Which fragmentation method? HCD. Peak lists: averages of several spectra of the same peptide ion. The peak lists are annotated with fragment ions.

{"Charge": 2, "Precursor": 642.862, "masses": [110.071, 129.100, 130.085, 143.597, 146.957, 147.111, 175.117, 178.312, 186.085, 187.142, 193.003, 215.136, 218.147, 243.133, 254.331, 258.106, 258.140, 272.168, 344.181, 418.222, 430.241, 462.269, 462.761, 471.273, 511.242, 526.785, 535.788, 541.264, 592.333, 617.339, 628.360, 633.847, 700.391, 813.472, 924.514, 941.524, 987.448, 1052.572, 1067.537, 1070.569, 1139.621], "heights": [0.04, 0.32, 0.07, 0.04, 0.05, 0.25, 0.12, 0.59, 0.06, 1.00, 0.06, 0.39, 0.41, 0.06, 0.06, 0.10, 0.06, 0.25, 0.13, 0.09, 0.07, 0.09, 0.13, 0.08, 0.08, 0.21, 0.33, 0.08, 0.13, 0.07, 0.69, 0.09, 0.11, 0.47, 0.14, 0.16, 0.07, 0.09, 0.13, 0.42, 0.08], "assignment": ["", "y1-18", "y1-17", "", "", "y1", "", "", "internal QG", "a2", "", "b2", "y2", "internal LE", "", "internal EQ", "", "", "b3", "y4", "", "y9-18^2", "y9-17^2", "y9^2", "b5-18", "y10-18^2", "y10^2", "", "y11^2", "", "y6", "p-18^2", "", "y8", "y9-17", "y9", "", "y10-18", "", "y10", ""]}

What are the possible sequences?
TLEQGKPLAEAK
Chance of being right: 99%

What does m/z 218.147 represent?
mz=218.147; ion=y2; description=the last 2 residues (AK), charge 1+

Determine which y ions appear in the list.
y1, y2, y4, y6, y8, y9, y10 and y11.

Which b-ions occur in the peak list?
b2 and b3.

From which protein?
Succinate-semialdehyde dehydrogenase [NADP(+)] GabD (gabD, P25526), residues 95 to 106.